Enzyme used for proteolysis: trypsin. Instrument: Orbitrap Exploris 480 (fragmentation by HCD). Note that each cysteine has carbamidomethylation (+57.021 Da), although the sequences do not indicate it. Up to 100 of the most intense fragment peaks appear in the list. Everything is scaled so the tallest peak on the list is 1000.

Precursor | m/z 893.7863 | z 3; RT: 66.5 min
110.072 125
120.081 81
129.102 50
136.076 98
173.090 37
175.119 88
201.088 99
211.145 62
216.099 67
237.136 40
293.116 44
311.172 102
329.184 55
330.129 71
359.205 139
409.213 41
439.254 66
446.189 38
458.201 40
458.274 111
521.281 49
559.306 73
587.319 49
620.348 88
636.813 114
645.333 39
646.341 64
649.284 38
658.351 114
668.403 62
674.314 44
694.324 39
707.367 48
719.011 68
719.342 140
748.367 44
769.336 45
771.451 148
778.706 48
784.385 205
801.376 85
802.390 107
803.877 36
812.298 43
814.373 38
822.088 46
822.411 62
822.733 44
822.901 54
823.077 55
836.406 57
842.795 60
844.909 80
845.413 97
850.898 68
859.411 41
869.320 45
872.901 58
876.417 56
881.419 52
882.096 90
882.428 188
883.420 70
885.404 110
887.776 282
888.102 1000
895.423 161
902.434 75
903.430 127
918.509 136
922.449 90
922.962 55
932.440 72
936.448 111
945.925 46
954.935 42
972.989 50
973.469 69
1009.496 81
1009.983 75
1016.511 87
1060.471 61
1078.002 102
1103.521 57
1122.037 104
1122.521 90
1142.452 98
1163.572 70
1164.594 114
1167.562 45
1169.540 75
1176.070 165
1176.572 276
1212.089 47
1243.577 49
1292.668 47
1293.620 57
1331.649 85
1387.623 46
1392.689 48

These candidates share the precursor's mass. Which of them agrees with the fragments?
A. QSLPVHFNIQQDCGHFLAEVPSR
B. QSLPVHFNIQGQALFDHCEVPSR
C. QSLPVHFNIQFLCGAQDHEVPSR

Answer: A
How many b and y ions match? 20 for A, 10 for B and 10 for C.

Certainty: probable, 90%
Annotated peaks: 110.07 (imm H), 120.08 (imm F), 175.12 (y1), 201.09 (internal-AE), 211.15 (internal-LP), 216.10 (b2), 237.14 (internal-VH), 311.17 (b3-H2O), 329.18 (b3), 359.21 (y3), 409.21 (b4-NH3), 458.27 (y4), 587.32 (y5), 636.81 (y11++), 645.33 (b6-NH3), 658.35 (y6), 694.32 (y12++), 771.45 (y7), 784.39 (b13++), 803.88 (b14-H2O++), 872.90 (b15-NH3++), 881.42 (b15++), 887.78 (parent-H2O+++), 888.10 (parent-NH3+++), 918.51 (y8), 945.93 (b16-H2O++), 954.94 (b16++), 1009.50 (y17++), 1078.00 (y18++), 1164.59 (b10), 1167.56 (y20-NH3++), 1176.07 (y20++), 1176.57 (y20++ iso1), 1292.67 (b11), 1387.62 (y12)